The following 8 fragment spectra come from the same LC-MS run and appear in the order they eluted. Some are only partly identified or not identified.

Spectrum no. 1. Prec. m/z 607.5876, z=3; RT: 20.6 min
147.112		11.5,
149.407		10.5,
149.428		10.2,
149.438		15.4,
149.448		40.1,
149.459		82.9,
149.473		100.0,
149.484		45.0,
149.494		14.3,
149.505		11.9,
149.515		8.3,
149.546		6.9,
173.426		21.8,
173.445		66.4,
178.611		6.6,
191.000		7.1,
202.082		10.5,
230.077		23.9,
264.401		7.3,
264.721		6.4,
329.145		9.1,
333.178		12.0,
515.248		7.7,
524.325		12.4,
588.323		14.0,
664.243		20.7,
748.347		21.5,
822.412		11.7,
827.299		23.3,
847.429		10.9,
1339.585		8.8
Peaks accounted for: 147.112 (y_1) | 333.178 (y_3) | 748.347 (y_7) | 847.429 (y_8) | 664.243 (b_5) | 827.299 (b_6) | 515.248 (y_5-H2O)
Putative peptide: M[Oxidation]HSEYYM[Oxidation]VSQEAADK
ID confidence: strong
PTMs: oxidation on M1 and oxidation on M7
Calculated monoisotopic mass: 1819.7393 Da
Mass error: +0.9 ppm
Explained intensity: 16%
From protein: S-adenosylmethionine:tRNA ribosyltransferase-isomerase (queA, Q183N9)

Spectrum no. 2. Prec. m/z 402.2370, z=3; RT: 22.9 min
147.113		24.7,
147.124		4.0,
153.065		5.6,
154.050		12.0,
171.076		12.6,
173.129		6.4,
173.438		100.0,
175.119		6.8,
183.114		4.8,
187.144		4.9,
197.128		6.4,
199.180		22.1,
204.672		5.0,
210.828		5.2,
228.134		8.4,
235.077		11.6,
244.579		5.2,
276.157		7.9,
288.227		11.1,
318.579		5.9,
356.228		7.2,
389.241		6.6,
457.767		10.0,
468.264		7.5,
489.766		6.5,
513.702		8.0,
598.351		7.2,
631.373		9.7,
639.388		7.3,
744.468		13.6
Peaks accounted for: 147.113 (y_1) | 276.157 (y_2) | 389.241 (y_3) | 631.373 (y_5) | 744.468 (y_6) | 489.766 (y_8²⁺) | 457.767 (y_8-CH4SO²⁺) | 199.180 (a_2) | 356.228 (internal LNK)
Putative peptide: IISM[Oxidation]LNKLEK
ID confidence: strong
PTMs: oxidation on M4
Calculated monoisotopic mass: 1203.6897 Da
Mass error: -0.4 ppm
Explained intensity: 31%
From protein: Stage 0 sporulation protein A homolog (CD630_26010, Q182U2)

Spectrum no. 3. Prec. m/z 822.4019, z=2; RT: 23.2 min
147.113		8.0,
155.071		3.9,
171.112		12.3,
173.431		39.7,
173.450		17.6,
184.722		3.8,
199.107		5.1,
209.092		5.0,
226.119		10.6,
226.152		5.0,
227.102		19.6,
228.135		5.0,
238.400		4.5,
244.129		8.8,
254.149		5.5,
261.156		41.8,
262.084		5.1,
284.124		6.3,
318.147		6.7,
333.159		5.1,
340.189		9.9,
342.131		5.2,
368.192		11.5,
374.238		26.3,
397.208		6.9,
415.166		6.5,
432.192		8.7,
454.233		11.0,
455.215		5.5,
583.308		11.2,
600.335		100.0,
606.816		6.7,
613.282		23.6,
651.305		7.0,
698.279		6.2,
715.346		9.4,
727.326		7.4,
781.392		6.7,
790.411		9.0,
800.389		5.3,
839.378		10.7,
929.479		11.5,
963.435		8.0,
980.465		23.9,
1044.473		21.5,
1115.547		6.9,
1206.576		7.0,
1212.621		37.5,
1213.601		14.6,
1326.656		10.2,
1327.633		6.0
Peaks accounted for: none
Putative peptide: unidentified

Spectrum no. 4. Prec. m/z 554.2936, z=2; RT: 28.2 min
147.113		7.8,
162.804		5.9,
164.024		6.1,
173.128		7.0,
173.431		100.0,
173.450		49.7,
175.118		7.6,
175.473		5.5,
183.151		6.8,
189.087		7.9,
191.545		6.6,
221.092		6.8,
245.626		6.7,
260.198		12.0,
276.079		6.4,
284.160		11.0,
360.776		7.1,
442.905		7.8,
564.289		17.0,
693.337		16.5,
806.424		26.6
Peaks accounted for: 175.118 (y_1) | 564.289 (y_4) | 693.337 (y_5) | 806.424 (y_6) | 189.087 (b_2) | 284.160 (b_3-H2O)
Putative peptide: TSILEFNQR
ID confidence: strong
PTMs: none
Calculated monoisotopic mass: 1106.5720 Da
Mass error: +0.6 ppm
Explained intensity: 26%
From protein: Transcriptional regulator (CD630_00350, Q18CB7)

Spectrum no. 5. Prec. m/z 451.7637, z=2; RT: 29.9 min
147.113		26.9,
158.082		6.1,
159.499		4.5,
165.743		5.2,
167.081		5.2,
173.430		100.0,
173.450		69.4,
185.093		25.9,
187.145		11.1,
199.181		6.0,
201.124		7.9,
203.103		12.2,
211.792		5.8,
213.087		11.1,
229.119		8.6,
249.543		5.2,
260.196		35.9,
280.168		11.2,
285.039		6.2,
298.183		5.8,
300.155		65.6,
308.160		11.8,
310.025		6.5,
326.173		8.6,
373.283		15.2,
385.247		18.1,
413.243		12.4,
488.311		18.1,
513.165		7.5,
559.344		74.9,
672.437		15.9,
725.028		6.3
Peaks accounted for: 147.113 (y_1) | 260.196 (y_2) | 373.283 (y_3) | 488.311 (y_4) | 559.344 (y_5) | 672.437 (y_6) | 213.087 (b_2-H2O) | 326.173 (b_3-H2O) | 203.103 (a_2) | 300.155 (internal IAD) | 413.243 (internal IADI)
Putative peptide: ETIADIIK
ID confidence: very strong
PTMs: none
Calculated monoisotopic mass: 901.5120 Da
Mass error: +0.9 ppm
Explained intensity: 47%
From protein: Heat-inducible transcription repressor HrcA (hrcA, Q182F0)

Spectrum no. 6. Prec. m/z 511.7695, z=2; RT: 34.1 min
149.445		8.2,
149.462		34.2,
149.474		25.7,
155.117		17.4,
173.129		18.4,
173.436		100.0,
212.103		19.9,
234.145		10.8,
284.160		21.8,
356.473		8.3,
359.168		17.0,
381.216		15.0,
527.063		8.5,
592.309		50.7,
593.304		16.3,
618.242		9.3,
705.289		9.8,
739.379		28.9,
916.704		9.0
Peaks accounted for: none
Putative peptide: not identified

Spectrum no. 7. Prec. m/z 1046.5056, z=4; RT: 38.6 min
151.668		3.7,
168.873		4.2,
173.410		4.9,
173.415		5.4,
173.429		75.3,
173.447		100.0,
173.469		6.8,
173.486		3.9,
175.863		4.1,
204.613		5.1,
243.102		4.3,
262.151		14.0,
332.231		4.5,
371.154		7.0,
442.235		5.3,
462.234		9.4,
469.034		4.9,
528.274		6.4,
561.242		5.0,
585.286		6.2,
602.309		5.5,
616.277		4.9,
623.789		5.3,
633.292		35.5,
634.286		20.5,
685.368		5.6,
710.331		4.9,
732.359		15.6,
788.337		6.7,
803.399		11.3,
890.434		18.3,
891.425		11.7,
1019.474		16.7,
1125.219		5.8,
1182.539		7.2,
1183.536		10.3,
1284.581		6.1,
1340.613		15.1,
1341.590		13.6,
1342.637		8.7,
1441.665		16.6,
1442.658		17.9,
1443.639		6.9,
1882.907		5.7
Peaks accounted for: none
Putative peptide: none found

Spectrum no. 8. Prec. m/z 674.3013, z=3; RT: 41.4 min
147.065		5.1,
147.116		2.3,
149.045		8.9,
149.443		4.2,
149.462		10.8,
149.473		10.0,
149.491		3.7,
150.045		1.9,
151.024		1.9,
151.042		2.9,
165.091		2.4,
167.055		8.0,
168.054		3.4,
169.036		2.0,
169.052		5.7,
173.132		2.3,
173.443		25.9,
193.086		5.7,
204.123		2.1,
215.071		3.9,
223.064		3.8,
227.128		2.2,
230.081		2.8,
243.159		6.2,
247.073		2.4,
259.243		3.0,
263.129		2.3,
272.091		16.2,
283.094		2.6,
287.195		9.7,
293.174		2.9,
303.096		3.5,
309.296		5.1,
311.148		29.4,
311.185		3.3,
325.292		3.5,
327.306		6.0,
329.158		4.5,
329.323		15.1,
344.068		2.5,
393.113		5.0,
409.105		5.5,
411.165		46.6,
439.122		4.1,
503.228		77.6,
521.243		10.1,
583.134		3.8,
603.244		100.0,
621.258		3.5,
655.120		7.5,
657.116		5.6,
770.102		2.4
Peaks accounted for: none
Putative peptide: no reliable match

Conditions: Species of origin: Clostridioides difficile 630. Bait RNAs coupled to adaptor-biotin streptavidin Dynabeads M-270; lysate applied, washed, eluted with LDS sample buffer; LC-MS/MS on Orbitrap Fusion. Sample details: strain: 630; material: cell lysate; extract: RNA-bait pull-down eluate (streptavidin beads). Enzyme: trypsin. The measurements used Orbitrap Fusion as the mass spectrometer and HCD for fragmentation.